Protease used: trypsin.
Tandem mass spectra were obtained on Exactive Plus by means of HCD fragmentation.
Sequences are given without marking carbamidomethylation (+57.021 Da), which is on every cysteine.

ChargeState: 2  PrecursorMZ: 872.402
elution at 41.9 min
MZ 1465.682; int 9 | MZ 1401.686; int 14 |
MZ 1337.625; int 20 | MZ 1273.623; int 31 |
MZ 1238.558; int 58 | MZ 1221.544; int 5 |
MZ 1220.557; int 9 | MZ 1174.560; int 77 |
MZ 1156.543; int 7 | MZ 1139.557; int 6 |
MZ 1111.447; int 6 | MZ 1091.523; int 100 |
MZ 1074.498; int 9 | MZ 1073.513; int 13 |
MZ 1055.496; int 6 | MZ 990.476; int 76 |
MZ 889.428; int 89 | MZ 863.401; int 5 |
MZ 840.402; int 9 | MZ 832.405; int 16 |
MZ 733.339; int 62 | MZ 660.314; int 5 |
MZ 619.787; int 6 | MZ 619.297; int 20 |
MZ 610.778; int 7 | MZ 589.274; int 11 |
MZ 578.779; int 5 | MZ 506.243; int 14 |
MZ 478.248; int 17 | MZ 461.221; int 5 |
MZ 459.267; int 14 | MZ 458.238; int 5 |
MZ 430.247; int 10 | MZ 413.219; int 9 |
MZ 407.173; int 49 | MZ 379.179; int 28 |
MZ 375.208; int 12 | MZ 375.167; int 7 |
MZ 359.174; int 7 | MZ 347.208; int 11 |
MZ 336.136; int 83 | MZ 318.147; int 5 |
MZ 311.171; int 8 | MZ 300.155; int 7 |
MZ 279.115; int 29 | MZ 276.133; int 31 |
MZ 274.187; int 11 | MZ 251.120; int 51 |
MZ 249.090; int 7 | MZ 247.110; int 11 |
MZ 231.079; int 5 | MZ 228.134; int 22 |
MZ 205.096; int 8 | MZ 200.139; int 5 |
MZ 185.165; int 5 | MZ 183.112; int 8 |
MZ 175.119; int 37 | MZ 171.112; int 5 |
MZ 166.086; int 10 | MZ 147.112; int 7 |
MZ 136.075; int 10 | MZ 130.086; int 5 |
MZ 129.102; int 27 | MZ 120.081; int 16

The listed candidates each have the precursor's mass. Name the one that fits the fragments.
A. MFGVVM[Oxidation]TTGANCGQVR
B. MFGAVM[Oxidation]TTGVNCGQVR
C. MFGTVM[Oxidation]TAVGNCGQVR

Option B, MFGAVM[Oxidation]TTGVNCGQVR. Compare the matched b and y ions: 8 for A, 17 for B and 9 for C.

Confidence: 99%
Peak assignments: 120.08 [immonium F], 171.11 [internal AV], 175.12 [y1], 200.14 [internal QV-CO], 205.10 [internal FG], 228.13 [internal QV], 231.08 [internal M[Oxidation]T-H2O], 247.11 [internal VM[Oxidation]], 249.09 [internal M[Oxidation]T], 251.12 [a2], 274.19 [y2], 276.13 [internal FGA], 279.12 [b2], 318.15 [internal AVM[Oxidation]], 336.14 [b3], 375.17 [internal GAVM[Oxidation]], 379.18 [a4], 407.17 [b4], 459.27 [y4], 478.25 [a5], 506.24 [b5], 610.78 [y11-H2O 2+], 619.30 [y5], 619.79 [y11 2+], 660.31 [y12-H2O 2+], 733.34 [y6], 832.41 [y7], 840.40 [precursor-CH4SO 2+], 863.40 [precursor-H2O 2+], 889.43 [y8], 990.48 [y9], 1073.51 [y10-H2O], 1074.50 [y10-NH3], 1091.52 [y10], 1174.56 [y11-CH4SO], 1220.56 [y11-H2O], 1221.54 [b12-CH4SO], 1238.56 [y11], 1273.62 [y12-CH4SO], 1337.63 [y12], 1401.69 [y14-CH4SO], 1465.68 [y14]